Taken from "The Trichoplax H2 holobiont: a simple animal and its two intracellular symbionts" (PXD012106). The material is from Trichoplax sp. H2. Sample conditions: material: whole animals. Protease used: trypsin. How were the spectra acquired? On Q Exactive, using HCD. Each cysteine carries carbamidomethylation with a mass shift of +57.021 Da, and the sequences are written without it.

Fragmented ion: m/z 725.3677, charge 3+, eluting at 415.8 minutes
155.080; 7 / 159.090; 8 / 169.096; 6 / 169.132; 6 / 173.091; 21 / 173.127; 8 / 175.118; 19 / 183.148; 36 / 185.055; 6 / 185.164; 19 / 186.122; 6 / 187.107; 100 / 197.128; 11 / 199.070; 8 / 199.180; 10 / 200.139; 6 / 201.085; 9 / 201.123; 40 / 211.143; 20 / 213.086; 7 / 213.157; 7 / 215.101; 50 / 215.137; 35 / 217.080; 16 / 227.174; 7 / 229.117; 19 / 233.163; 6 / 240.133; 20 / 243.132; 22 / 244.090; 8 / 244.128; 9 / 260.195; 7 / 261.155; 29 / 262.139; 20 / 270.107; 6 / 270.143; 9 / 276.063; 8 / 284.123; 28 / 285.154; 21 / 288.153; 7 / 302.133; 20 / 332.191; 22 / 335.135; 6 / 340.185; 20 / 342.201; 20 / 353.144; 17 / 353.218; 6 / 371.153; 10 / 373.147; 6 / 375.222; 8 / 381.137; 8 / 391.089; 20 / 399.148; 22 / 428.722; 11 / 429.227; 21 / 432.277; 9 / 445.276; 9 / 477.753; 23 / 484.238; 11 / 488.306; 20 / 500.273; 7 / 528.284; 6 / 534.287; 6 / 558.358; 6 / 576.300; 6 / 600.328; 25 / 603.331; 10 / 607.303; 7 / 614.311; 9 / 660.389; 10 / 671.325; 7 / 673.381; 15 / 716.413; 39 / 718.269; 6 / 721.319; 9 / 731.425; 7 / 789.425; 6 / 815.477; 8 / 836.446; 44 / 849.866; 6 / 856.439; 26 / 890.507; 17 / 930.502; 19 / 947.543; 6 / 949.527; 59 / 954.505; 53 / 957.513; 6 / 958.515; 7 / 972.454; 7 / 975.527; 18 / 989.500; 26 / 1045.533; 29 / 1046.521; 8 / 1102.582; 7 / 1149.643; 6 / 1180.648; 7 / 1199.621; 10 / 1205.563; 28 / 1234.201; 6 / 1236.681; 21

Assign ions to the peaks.
262.139 y2, 375.222 y3, 488.306 y4, 603.331 y5, 716.413 y6, 815.477 y7, 930.502 y8, 1045.533 y9, 1205.563 y10, 243.132 b2, 500.273 b4, 856.439 b7, 428.722 b7++, 244.128 y2-H2O, 353.218 b3-H2O, 721.319 b12-NH3++, 215.137 a2

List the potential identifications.
- IEKELQDICDDVLDLLDK 99%

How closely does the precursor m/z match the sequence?
Theoretical m/z = 725.3681, thus error = -0.5 ppm.